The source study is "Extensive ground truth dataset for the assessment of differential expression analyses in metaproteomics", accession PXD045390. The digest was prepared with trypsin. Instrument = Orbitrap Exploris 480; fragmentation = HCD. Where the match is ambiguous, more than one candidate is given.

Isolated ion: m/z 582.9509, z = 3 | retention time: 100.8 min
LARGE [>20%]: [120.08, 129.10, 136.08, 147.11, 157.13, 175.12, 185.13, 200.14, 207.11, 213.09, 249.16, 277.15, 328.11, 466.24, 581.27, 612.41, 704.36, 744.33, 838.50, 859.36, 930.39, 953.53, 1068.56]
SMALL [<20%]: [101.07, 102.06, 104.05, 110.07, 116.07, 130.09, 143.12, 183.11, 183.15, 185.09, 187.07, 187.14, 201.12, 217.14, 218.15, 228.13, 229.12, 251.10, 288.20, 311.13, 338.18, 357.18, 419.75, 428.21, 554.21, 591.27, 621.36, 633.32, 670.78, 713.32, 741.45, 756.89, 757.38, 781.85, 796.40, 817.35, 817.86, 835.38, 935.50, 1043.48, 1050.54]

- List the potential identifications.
  * YIVEQALADYDQYR | confident

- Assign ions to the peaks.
  101.07 imm Q, 102.06 imm E, 136.08 imm Y, 175.12 y1, 249.16 a2, 277.15 b2, 338.18 y2, 357.18 VEQ internal, 428.21 VEQA internal, 466.24 y3, 581.27 y4, 633.32 b5, 704.36 b6, 744.33 y5, 859.36 y6, 930.39 y7, 1043.48 y8